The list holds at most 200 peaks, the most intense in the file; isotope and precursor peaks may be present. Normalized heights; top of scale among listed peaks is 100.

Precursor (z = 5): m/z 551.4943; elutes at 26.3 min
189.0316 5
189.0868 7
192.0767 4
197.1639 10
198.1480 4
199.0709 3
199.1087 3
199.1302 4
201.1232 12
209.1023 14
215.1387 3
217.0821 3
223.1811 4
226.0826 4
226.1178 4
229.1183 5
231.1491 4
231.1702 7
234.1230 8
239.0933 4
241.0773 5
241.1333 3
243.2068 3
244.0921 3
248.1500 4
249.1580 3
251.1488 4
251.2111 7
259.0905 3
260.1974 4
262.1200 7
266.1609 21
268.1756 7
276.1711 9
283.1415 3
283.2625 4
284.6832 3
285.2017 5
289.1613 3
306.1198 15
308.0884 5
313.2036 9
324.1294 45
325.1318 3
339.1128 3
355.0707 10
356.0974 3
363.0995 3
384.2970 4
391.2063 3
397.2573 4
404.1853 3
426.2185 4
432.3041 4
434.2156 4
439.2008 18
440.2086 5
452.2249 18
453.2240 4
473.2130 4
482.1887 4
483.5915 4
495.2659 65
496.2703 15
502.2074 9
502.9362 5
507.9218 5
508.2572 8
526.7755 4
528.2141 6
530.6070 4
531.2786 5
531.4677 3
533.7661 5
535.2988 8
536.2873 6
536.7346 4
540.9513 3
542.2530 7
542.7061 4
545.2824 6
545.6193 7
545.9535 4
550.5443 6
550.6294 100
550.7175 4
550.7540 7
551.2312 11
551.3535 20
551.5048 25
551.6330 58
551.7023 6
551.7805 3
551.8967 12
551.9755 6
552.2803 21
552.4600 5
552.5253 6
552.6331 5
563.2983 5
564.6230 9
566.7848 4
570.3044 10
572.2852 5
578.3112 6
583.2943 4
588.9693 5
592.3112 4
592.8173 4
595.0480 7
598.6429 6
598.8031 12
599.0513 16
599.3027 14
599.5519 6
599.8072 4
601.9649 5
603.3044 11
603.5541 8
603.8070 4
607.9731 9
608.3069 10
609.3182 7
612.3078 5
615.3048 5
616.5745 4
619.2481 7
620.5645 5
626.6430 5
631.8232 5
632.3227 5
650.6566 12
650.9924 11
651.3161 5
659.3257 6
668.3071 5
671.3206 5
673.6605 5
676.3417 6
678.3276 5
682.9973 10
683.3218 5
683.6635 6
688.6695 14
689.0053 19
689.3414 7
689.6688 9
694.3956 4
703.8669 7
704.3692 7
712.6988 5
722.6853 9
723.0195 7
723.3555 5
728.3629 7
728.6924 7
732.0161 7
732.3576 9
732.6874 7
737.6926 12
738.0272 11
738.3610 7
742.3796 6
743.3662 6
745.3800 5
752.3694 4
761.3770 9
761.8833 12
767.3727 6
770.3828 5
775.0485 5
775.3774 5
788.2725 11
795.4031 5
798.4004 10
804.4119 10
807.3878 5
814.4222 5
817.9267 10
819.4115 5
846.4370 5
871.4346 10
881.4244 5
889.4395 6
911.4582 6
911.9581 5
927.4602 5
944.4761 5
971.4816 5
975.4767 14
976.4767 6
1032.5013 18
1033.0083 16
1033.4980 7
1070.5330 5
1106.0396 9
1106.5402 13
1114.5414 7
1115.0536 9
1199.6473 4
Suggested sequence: DAHKSEVAHRFKDLGEENFKALVL
ID confidence: very high
Chemical formula: C123H193N35O37; Calculated monoisotopic mass: 2752.4297 Da; Precursor error: +2.0 ppm; Intensity explained: 23%; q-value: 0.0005; From protein: Albumin (ALB, P02768); Taxon: Homo sapiens; Measured neutral mass: 2752.435 Da; Order not shown by the fragments: D1-H3, S5-E6, A8-H9, R10-K12, K20-L22, V23-L24
Assignments: y(2) = 231.1702, b(3) = 324.1294, b(4) = 452.2249, b(6) = 668.3071, b(7) = 767.3727, b(9) = 975.4767, b(12)++ = 703.8669, b(13)++ = 761.3770, b(13)+++ = 507.9218, b(14)++ = 817.9267, b(14)+++ = 545.6193, b(15)++ = 846.4370, b(15)+++ = 564.6230, b(17)+++ = 650.6566, b(18)++ = 1032.5013, b(18)+++ = 688.6695, b(19)++ = 1106.0396, b(19)+++ = 737.6926, b(3)-H2O = 306.1198, b(4)-H2O = 434.2156, b(10)-NH3 = 1114.5414, b(13)-H2O++ = 752.3694, b(3) 13C = 325.1318, b(4) 13C = 453.2240, b(13)+++ 13C = 508.2572, b(14)+++ 13C = 545.9535, b(17)+++ 13C = 650.9924, b(18)+++ 13C = 689.0053, b(18)+++ 13C2 = 689.3414, b(12)++ 13C = 704.3692, b(19)+++ 13C = 738.0272, b(19)+++ 13C2 = 738.3610, b(13)++ 13C = 761.8833, b(9) 13C = 976.4767, b(18)++ 13C = 1033.0083, b(19)++ 13C = 1106.5402

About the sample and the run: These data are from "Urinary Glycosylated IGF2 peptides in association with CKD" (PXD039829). The biological material was derived from Homo sapiens. Sample conditions: material: urine; method: CE-MS/MS, Orbitrap Velos, positive mode, HCD. Enzyme field: none; sample not digested.